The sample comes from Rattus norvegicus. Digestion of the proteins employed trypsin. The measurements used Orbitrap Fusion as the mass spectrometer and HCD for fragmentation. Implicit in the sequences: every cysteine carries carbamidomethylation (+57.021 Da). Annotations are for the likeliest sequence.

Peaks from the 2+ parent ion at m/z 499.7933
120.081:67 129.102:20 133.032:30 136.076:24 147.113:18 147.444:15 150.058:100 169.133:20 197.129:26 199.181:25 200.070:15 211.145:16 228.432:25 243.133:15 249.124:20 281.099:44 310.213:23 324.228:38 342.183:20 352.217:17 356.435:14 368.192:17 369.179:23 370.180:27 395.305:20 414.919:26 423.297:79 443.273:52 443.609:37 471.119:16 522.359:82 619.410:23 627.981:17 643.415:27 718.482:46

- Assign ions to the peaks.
  150.058 (y1), 169.133 (a2), 197.129 (b2), 211.145 (int PI), 281.099 (y2), 310.213 (b3), 324.228 (int PII), 423.297 (b4), 522.359 (b5), 619.410 (b6), 718.482 (b7)

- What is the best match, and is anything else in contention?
  VPIIVPVMM
Estimated probability: 99%

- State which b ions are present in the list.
  b2, b3, b4, b5, b6 and b7.

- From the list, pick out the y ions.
  y1 and y2.

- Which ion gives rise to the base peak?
  You are looking at y1 at m/z 150.058, which corresponds to the last residue (M), charge 1+.

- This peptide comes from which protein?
  AP-3 complex subunit beta (Ap3b1, A0ABK0LIE5), residues 144 to 152.